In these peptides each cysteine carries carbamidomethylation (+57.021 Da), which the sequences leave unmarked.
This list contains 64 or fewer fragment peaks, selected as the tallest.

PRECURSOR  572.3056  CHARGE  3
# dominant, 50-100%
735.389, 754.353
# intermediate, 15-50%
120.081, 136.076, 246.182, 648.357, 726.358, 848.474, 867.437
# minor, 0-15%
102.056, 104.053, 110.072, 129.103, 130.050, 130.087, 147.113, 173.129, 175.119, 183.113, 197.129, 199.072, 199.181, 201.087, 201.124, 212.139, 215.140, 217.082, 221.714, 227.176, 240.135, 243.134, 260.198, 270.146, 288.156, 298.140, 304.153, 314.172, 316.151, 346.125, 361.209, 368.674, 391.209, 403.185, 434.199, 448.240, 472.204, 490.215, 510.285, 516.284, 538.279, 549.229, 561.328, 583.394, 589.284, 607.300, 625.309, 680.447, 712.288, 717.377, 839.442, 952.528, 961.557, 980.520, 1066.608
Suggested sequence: RSFFSEIISSISDVK
Est. probability: 99%
Modified residues: none
Molecular formula: C77H123N19O25
Matched intensity: 83%
Measured neutral mass: 1713.895 Da
Annotation: 754.353 -> b6+, 735.389 -> y7+, 867.437 -> b7+, 120.081 -> Imm-F, 246.182 -> y2+, 848.474 -> y8+, 726.358 -> b13-H2O++, 648.357 -> y6+, 839.442 -> a7+, 448.240 -> y4+, 147.113 -> y1+, 129.103 -> y1-H2O+, 199.181 -> int(II-CO), 607.300 -> b5-H2O+, 201.124 -> int(IS), 173.129 -> int(IS-CO), 102.056 -> Imm-E, 561.328 -> y5+, 538.279 -> b4+, 625.309 -> b5+, 130.087 -> y1-NH3+, 361.209 -> y3+, 270.146 -> int(ISS-H2O), 199.072 -> int(SE-H2O), 227.176 -> int(II), 391.209 -> b3+, 217.082 -> int(SE), 717.377 -> y7-H2O+, 368.674 -> b6-H2O++, 952.528 -> a8+, 980.520 -> b8+, 183.113 -> int(IS-H2O), 510.285 -> a4+, 215.140 -> int(EI-CO), 403.185 -> int(SISD), 243.134 -> int(EI), 316.151 -> int(ISD), 288.156 -> int(ISS), 961.557 -> y9+, 304.153 -> b5-H2O++, 298.140 -> int(ISD-H2O)

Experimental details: Organism(s): Homo sapiens. The sample: material: bladder tissue; method: LC-MS/MS, Q Exactive HF. The technique used to fragment the peptides was HCD.